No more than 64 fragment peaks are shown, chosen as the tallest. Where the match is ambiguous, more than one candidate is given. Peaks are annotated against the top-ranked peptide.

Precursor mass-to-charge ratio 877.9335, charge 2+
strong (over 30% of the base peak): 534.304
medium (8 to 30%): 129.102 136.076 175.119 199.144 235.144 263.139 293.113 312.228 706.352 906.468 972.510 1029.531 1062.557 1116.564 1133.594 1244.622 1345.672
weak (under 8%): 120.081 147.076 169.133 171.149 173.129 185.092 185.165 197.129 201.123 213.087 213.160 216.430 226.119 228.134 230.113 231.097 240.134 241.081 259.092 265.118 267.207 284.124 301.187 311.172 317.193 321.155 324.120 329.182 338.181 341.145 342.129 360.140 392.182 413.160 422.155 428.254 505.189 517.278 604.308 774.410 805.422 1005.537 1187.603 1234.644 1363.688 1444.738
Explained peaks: immonium Y at 136.08, PV-CO internal at 169.13, VT-CO internal at 173.13, y1 at 175.12, DP-CO internal at 185.09, PV internal at 197.13, VT internal at 201.12, DP internal at 213.09, AGV internal at 228.13, TAG internal at 230.11, ET internal at 231.10, a2 at 235.14, EE-H2O internal at 241.08, EE internal at 259.09, b2 at 263.14, YE-CO internal at 265.12, YE internal at 293.11, y2-NH3 at 321.16, TAGV internal at 329.18, y2 at 338.18, EET-H2O internal at 342.13, EET internal at 360.14, b3 at 392.18, YEE internal at 422.16, y4-NH3 at 517.28, y4 at 534.30, y6 at 706.35, y7 at 805.42, y8 at 906.47, y9 at 1005.54, y10 at 1062.56, y11-NH3 at 1116.56, y11 at 1133.59, y12 at 1234.64, y13-H2O at 1345.67, y13 at 1363.69
Assignment: VYEETAGVTVGDPVYR
Certainty: 99%
Formula: C78H119N19O27 | Calculated monoisotopic mass: 1753.8523 Da | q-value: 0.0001 | Protein: V-type proton ATPase catalytic subunit A (AA0117_g2451, A0A177DS18) | Precursor neutral mass: 1753.852 Da | Residues the ladder does not order: V1-Y2, G11-D12, P13-V14

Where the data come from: Sample conditions: organism: Alternaria alternata; material: resting conidia. Digestion was done with trypsin. Data were collected on Q Exactive.